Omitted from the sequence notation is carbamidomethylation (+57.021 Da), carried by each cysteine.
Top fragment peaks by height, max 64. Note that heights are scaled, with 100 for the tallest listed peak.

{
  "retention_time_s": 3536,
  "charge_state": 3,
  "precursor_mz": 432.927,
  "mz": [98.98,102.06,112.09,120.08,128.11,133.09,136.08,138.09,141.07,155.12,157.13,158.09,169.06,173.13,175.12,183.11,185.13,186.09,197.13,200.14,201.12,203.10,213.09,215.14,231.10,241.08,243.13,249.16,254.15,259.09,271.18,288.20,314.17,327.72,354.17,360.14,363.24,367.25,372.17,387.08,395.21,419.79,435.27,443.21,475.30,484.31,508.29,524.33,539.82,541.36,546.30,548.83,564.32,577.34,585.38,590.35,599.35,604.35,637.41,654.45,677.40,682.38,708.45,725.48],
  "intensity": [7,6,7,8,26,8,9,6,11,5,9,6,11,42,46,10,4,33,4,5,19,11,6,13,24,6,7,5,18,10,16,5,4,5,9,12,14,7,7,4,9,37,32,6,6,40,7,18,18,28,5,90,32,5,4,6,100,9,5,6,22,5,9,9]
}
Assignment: VTEEIAIPLRR
Confidence in the match: 99%
Modifications: none
Calculated monoisotopic mass: 1295.7561 Da
From protein: ATPase family AAA domain-containing protein 5 (ATAD5, Q96QE3)
Residues: 720-730
Order not fixed by the main ion series: P8-R10
Peaks accounted for: 599.35 = y10(2+); 548.83 = y9(2+); 175.12 = y1; 173.13 = a2; 484.31 = y8(2+); 419.79 = y7(2+); 541.36 = y4; 231.10 = int. TE; 201.12 = b2; 524.33 = y4-NH3; 539.82 = y9-H2O(2+); 271.18 = y4(2+); 363.24 = y6(2+); 215.14 = int. EI-CO; 360.14 = int. TEE; 203.10 = int. TE-CO; 183.11 = b2-H2O; 259.09 = int. EE; 157.13 = int. IA-CO; 708.45 = y6-NH3; 725.48 = y6; 354.17 = int. EEI-H2O; 372.17 = int. EEI; 243.13 = int. EI; 112.09 = imm. R-NH3; 367.25 = int. PLR; 213.09 = int. TE-H2O; 475.30 = y8-H2O(2+); 102.06 = imm. E; 590.35 = y10-H2O(2+); 241.08 = int. EE-H2O; 158.09 = y1-NH3; 654.45 = y5; 443.21 = int. EEIA; 637.41 = y5-NH3; 327.72 = y5(2+); 314.17 = int. EIA; 185.13 = int. IA

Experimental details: The sample analysed here came from Homo sapiens. Sample details: treatment: SP1 motif DNA; method: label-free; digestion: trypsin and LysC. Digestion of the proteins employed trypsin. The method of fragmentation was HCD.